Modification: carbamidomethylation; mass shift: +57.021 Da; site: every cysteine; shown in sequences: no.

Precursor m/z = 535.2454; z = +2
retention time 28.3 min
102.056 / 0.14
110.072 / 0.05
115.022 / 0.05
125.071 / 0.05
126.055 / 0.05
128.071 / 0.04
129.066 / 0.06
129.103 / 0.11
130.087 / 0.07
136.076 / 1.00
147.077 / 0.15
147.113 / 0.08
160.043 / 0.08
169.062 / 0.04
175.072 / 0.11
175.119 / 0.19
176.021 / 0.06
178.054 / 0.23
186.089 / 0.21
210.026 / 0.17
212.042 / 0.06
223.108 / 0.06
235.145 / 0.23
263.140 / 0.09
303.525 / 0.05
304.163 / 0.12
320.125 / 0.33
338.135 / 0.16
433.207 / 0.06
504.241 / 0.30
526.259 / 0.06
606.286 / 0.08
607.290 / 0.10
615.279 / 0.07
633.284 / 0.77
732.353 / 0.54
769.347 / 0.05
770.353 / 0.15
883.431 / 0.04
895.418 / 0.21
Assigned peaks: imm. E at 102.056 | imm. Y at 136.076 | a2 at 147.077 | b2 at 175.072 | y1 at 175.119 | internal YV-CO at 235.145 | internal YV at 263.140 | y2 at 304.163 | b3-H2O at 320.125 | b3 at 338.135 | y3 at 433.207 | y4 at 504.241 | y5-H2O at 615.279 | y5 at 633.284 | y6 at 732.353 | y7 at 895.418
Top candidate: SSYVEAEER (very strong, 99%)
PTMs: none
Theoretical neutral mass: 1068.4724 Da
Mass error: +3.6 ppm
Precursor neutral mass: 1068.476 Da
Residues whose order the peaks leave open: none

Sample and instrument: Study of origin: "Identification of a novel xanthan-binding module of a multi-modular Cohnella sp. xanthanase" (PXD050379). The biological source of the sample is Cohnella sp. A xanthan-degrading Cohnella sp. isolate from spoiled food thickener was grown on LB, glucose mineral medium or xanthan mineral medium. Culture supernatant secretomes (three biological replicates per medium) were compared by label-free proteomics to find xanthan-induced enzymes, leading to the xanthanase CspXan9 and its novel CBM66 xanthan-binding module. Sample details: strain: 56 VKM B-36720; genome: JAZDQE000000000; material: culture supernatant (secretome); extract: in-gel tryptic digest. Digestion enzyme: trypsin. For these measurements the instrument was Q Exactive HF and fragmentation was done by HCD.